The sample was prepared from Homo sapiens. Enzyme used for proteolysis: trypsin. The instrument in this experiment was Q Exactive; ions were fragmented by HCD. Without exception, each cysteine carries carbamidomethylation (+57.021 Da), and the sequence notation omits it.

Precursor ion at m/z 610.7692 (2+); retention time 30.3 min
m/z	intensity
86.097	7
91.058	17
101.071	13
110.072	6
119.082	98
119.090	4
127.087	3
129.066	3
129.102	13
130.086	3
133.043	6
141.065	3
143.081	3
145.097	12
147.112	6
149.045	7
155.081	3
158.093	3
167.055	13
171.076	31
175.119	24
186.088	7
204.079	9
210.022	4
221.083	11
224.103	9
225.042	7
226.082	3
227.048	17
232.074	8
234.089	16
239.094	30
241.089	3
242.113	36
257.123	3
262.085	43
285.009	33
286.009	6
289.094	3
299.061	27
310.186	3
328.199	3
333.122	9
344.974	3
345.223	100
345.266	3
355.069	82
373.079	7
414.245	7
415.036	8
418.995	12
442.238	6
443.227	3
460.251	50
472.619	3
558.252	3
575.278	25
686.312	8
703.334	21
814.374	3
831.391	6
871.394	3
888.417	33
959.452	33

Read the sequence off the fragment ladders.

The precursor appears at m/z 610.7692 with charge 2+; its neutral mass is 1219.524 Da.

y series, read from the C-terminus, starting from water plus a proton (19.018):
y1 175.119: +156.101 = R
y3 345.223: +170.104 = possibly A + V, or G + L/I
y4 460.251: +115.028 = a mass that would fit D
y5 575.278: +115.027 = D
y6 703.334: +128.056 = Q
y7 831.391: +128.057 = Q
y8 888.417: +57.026 = G
y9 959.452: +71.035 = A
MH+ - last y ion: 261.08 = possibly C(+57.02) + T, or M(+15.99) + N

b ladder as read from the N-terminus, with a proton (1.007) as the base:
b2 262.085: +261.078 = possibly C(+57.02) + T, or M(+15.99) + N
b3 333.122: +71.037 = A

Reading, N- to C-terminus: (261.078 Da)AGQQD(115.028 Da)(170.104 Da)R (unresolved stretches are given as masses).

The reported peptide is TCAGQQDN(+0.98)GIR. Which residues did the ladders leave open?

261.078 Da is TC(+57.02), whose residues add up to 261.078.
115.028 Da is N(+0.98), whose residues add up to 115.027.
170.104 Da is GI, whose residues add up to 170.106.
Its calculated mass is 1219.525 Da, and the precursor gives 1219.524.

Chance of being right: 99%
Identified fragments: y3 at 345.223, y4 at 460.251, b2 at 262.085, y9 at 959.452, y8 at 888.417, y5 at 575.278, y1 at 175.119, y6 at 703.334, a2 at 234.089, imm(Q) at 101.071, b3 at 333.122, y6-NH3 at 686.312, imm(L/I) at 86.097, y4-H2O at 442.238, y7 at 831.391, imm(C(cam)) at 133.043, y3-NH3 at 328.199, y4-NH3 at 443.227, int AGQ at 257.123, y8-NH3 at 871.394, y1-NH3 at 158.093, y5-NH3 at 558.252, y7-NH3 at 814.374, int CAG at 289.094